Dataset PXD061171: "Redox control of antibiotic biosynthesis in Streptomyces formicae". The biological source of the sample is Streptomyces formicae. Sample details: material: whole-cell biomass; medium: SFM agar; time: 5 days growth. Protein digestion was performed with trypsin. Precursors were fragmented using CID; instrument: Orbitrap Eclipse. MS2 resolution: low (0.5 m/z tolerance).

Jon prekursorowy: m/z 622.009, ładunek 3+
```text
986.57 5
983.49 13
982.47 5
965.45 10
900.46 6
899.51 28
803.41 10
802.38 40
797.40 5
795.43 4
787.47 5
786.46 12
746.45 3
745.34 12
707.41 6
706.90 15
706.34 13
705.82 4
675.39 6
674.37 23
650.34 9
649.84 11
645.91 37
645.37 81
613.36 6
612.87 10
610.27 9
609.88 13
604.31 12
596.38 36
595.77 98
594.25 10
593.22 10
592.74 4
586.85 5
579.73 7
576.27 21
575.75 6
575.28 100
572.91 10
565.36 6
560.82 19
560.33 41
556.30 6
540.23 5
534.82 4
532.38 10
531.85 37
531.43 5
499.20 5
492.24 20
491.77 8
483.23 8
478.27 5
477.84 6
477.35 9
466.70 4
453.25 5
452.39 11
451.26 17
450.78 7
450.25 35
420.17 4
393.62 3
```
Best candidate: (tmtpro)-VDPLGLYGAVPTDSR
ID confidence: high
Modified residues: a TMTpro tag on the N-terminus | Intensity explained: 56% | Backbone bonds with an ion: 6 of 14 | Residues whose order the peaks leave open: V1-G5, P11-R15
Peak annotations:
450.25 b(6)²⁺
483.23 y(9)²⁺
531.85 b(7)²⁺
560.33 b(8)²⁺
575.28 y(5)
586.85 b(9)-H2O²⁺
595.77 b(9)²⁺
645.37 b(10)²⁺
674.37 y(6)
675.39 y(6) isotope
745.34 y(7)
746.45 y(7) isotope
786.46 b(5)
787.47 b(5) isotope
802.38 y(8)
803.41 y(8) isotope
899.51 b(6)
900.46 b(6) isotope
965.45 y(9)